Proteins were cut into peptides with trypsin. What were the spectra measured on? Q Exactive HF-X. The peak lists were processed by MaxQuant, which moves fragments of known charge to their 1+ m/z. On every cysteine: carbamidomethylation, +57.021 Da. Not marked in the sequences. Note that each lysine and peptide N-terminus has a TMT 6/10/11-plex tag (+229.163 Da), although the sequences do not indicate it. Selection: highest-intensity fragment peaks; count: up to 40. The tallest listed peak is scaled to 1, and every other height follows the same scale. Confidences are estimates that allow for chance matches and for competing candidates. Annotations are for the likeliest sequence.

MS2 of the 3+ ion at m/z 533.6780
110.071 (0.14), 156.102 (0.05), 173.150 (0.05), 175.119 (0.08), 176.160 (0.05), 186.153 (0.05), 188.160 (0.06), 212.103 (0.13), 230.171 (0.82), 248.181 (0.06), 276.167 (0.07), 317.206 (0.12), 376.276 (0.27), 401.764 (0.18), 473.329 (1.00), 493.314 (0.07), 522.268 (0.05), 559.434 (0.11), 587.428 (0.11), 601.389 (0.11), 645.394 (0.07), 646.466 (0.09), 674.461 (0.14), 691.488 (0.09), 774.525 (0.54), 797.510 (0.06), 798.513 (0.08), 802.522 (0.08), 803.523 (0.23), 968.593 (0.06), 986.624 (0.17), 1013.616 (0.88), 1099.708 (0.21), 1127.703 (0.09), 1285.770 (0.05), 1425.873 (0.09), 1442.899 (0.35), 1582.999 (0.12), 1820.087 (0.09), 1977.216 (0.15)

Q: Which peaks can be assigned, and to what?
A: 473.33 = y2, 1013.62 = b5, 230.17 = cleaved tag, 774.53 = a3, 376.28 = y1, 401.76 = b3^2+, 674.46 = b2, 212.10 = int PN, 587.43 = b1, 559.43 = a1, 646.47 = a2, 802.52 = b3, 797.51 = y5

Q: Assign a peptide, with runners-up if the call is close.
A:
* KSQPNIPK (firm)

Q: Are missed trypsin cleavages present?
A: 1, on the C-terminal side of K1.

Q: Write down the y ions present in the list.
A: y1, y2 and y5.

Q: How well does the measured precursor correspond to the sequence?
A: The calculated m/z equals 533.6781; accordingly, the error equals -0.2 ppm.